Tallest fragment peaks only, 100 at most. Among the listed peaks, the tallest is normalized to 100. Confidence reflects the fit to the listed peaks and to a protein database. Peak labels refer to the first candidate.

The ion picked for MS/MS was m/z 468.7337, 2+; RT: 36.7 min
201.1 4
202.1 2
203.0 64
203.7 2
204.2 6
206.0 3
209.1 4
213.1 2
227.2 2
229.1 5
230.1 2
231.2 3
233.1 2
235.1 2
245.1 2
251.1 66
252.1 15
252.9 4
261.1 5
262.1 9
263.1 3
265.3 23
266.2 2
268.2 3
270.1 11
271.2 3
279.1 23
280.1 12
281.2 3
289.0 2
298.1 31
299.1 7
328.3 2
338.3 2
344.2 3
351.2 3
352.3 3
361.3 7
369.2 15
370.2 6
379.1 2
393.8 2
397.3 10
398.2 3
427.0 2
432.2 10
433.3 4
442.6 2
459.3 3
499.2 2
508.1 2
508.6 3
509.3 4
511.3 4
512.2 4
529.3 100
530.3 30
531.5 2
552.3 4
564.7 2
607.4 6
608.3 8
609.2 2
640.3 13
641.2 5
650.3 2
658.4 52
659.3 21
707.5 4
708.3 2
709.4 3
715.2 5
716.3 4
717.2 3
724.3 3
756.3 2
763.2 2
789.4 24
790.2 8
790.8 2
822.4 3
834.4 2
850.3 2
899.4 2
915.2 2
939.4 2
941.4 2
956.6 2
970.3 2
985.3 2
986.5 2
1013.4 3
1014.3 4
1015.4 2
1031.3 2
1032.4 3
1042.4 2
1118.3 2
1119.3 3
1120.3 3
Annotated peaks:
ion	m/z
y2	262.1
y3	361.3
y4	432.2
y5	529.3
y5 2+	265.3
y6	658.4
y7	789.4
b2	279.1
y2-NH3	245.1
y3-NH3	344.2
y5-H2O	511.3
y6-H2O	640.3
b2-H2O	261.1
a2	251.1
y4 iso1	433.3
y5 iso1	530.3
y6-H2O iso1	641.2
y6 iso1	659.3
y7 iso1	790.2
Peptide matches: {"FMEPAVSR": "high"}
Calculated monoisotopic mass: 935.4535 Da
Precursor mass error: -0.7 ppm
Explained intensity: 53%
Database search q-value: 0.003
Observed mass: 935.453 Da
Peptide ends: one end was not made by the enzyme

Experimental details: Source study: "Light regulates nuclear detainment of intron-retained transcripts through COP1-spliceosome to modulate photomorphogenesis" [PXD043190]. Organism of origin: Arabidopsis thaliana. Recorded for this sample: genotype: DCS5 overexpression (YFP tag); treatment: immunoprecipitation bait DCS5 (YFP tag). The proteins had been digested by trypsin. For these measurements the instrument was Orbitrap Fusion and fragmentation was done by HCD. Expect fragment mass errors of up to 0.5 m/z.